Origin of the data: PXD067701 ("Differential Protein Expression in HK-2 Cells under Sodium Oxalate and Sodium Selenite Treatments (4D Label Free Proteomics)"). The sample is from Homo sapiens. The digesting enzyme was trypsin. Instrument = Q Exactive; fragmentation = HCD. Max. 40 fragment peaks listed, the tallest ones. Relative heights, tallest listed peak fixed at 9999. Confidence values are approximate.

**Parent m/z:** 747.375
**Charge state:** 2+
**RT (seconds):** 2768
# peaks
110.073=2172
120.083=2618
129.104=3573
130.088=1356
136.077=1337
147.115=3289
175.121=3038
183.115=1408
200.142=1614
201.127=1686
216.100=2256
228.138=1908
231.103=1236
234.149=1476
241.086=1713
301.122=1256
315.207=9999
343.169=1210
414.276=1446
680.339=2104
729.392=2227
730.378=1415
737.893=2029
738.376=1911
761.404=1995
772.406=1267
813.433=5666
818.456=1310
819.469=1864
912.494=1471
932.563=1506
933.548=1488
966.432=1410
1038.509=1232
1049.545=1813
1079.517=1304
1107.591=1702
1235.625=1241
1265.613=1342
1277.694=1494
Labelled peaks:
147.115 y_1
315.207 y_3
414.276 y_4
1107.591 y_10
129.104 y_1-H2O
130.088 y_1-NH3
200.142 y_2-H2O
201.127 y_2-NH3
241.086 b_2-H2O
231.103 a_2
738.376 prec-H2O^2
136.077 imm(Y)
Top candidate: EEQSGSYIWVPAK [fairly high, 85%]
Modified residues: none | Molecular formula: C68H100N16O22 | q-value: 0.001 | From protein: Disks large homolog 1 (DLG1, Q12959) | Organism: Homo sapiens | Precursor neutral mass: 1492.735 Da | Cleavage: one end was not made by the enzyme | Residues whose order the peaks leave open: E1-Q3, S4-W9, P11-A12